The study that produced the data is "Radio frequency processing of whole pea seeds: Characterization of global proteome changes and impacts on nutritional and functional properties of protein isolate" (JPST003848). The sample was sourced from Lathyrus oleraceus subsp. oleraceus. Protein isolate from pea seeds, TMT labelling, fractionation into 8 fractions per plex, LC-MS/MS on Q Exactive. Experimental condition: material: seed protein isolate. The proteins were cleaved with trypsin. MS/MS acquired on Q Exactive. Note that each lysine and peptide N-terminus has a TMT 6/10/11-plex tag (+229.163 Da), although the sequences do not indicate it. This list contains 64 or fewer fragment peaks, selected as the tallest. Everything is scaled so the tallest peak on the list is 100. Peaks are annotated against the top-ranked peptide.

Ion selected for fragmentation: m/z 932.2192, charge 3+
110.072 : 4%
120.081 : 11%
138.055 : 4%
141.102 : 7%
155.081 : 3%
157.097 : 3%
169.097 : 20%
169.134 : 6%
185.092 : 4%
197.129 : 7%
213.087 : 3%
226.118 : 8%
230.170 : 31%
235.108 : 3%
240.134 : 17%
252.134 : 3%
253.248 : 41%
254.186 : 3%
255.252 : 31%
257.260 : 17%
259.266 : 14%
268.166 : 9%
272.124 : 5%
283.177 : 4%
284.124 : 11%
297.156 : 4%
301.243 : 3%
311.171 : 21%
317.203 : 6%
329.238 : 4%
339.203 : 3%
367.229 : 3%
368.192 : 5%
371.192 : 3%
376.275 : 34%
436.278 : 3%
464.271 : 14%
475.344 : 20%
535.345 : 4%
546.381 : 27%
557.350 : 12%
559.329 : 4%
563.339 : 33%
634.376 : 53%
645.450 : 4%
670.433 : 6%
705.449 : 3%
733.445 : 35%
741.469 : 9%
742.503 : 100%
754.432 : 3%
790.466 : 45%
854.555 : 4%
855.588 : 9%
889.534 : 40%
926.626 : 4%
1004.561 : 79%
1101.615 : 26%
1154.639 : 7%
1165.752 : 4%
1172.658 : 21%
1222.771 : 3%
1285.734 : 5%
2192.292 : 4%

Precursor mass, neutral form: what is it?
Taking the proton mass 1.00728 off the m/z and then multiplying by 3 gives 2793.636 Da.

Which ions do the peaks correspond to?
  120.08 F immonium
  141.10 internal PA-CO
  155.08 internal GP
  157.10 internal VG
  169.10 internal PA
  169.13 internal PV-CO
  185.09 internal DP-CO
  197.13 internal PV
  213.09 internal DP
  226.12 internal GPA
  230.17 cleaved tag
  240.13 internal PAA
  268.17 internal PVA
  272.12 internal GVD
  284.12 internal DPA
  297.16 internal GPAA
  311.17 internal GVGP
  317.20 b1
  371.19 internal VGVD
  376.28 y1
  436.28 a2
  464.27 b2
  475.34 y2
  535.35 a3
  546.38 y3
  563.34 b3
  634.38 b4
  645.45 y4
  705.45 a5
  733.45 b5
  742.50 y5
  790.47 b6
  855.59 y6
  889.53 b7
  926.63 y7
  1004.56 b8
  1101.62 b9
  1154.64 b10-H2O
  1165.75 y10
  1172.66 b10
  1222.77 y11
  1285.73 b11

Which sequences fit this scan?
  SFVAVGVDPAIMGVGPAAAIPVAVK: 0.99